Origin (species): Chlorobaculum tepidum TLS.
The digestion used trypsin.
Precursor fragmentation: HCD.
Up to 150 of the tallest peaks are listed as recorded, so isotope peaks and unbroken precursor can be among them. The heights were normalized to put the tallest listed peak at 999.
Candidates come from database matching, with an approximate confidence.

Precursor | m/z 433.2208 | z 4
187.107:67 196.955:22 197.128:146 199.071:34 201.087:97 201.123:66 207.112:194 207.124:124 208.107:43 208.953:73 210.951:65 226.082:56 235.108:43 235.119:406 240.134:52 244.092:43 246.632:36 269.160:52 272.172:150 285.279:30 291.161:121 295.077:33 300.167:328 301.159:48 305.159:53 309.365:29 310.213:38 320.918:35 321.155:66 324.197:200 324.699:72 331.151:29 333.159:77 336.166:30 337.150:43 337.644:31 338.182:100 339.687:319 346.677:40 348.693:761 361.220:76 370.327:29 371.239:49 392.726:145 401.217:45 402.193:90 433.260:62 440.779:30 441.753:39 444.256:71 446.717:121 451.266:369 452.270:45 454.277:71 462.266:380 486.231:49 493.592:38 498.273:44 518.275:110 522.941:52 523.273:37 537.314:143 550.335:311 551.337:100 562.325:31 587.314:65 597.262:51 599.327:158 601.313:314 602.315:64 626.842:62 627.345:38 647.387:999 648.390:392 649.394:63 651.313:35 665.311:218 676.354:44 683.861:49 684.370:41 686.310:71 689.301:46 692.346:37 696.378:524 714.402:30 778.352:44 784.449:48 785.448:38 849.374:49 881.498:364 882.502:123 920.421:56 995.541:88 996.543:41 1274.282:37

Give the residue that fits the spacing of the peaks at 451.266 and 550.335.
The spacing comes out at 99.069. That corresponds to valine (V), residue mass 99.068.

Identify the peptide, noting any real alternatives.
1. YAENEKNPHPVIYR 99%

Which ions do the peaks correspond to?
207.112: a2; 235.108: b2; 310.213: int(PVI); 321.155: y2-NH3; 324.197: y5²⁺; 324.699: y5²⁺ iso1; 338.182: y2; 392.726: y6²⁺; 451.266: y3; 452.270: y3 iso1; 486.231: int(NEKN); 498.273: y8²⁺; 522.941: y13³⁺; 523.273: y13³⁺ iso1; 550.335: y4; 551.337: y4 iso1; 562.325: y9²⁺; 626.842: y10²⁺; 627.345: y10²⁺ iso1; 647.387: y5; 648.390: y5 iso1; 649.394: y5 iso2; 683.861: y11²⁺; 784.449: y6; 785.448: y6 iso1; 849.374: b7; 881.498: y7; 882.502: y7 iso1; 995.541: y8; 996.543: y8 iso1